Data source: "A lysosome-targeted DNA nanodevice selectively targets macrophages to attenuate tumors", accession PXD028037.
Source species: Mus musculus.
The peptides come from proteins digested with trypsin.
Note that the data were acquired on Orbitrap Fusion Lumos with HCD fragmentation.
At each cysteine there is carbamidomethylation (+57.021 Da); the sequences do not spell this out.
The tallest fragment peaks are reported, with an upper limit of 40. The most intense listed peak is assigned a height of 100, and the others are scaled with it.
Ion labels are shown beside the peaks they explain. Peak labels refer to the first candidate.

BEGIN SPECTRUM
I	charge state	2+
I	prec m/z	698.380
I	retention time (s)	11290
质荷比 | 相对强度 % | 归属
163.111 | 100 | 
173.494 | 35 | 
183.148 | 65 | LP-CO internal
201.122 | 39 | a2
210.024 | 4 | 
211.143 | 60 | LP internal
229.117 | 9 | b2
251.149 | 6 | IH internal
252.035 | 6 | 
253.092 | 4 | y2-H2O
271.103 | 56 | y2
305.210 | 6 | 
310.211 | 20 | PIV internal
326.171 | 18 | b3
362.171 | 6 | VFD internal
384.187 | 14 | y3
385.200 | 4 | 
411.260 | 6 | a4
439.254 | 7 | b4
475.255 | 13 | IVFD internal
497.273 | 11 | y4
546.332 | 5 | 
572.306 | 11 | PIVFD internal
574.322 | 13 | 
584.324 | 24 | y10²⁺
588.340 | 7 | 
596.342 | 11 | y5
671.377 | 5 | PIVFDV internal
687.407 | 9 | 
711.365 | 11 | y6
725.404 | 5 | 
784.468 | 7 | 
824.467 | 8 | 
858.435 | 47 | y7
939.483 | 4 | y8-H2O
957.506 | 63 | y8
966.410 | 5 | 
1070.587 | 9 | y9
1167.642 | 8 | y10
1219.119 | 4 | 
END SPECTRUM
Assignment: DLPIVFDVLIHD
Est. probability: 99%
Lower-ranked matches: none close
PTMs: none
Molecular formula: C66H102N14O19
Monoisotopic mass: 1394.7446 Da
Explained intensity: 71%
Cleavages seen: 9 of 11
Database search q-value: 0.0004
Protein: Transmembrane glycoprotein NMB (Gpnmb, Q99P91)
Protein positions: 258-269